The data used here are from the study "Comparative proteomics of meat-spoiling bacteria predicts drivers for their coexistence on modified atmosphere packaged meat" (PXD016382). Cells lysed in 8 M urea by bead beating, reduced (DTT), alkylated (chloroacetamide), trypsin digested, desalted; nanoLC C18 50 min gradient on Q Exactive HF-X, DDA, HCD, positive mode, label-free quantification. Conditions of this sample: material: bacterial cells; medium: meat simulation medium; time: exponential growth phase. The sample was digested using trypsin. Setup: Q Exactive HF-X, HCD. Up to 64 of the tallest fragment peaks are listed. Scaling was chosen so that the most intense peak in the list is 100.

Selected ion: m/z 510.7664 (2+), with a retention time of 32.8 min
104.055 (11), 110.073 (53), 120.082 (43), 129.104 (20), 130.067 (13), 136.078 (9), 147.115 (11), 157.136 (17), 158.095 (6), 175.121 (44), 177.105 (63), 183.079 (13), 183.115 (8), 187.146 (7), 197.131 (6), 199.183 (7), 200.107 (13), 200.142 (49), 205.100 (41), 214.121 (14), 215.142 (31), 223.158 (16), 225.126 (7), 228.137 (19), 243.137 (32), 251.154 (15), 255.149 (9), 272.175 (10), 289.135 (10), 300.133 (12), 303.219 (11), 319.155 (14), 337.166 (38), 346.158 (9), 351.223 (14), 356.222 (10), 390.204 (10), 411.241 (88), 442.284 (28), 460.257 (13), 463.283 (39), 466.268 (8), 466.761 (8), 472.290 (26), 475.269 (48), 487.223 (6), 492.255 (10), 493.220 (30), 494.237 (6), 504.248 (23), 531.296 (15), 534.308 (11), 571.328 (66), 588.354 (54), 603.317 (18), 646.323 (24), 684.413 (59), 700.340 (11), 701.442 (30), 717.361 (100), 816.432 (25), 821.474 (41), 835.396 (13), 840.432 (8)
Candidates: {"GFVNVNNEK": "99%"}
Modified residues: none
Molecular formula: C44H69N13O15
Precursor mass error: +14.3 ppm
Intensity explained: 24%
Backbone bonds with an ion: 6 of 8
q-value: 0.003
Measured neutral mass: 1019.518 Da
Peptide ends: one end was not made by the enzyme
Identified fragments:
y6	717.361
a2	177.105
Imm-F	120.082
b2	205.100
y7	816.432
y4	504.248
y1-H2O	129.104
y5	603.317
y1	147.115
y6-NH3	700.340
y3	390.204
y4-NH3	487.223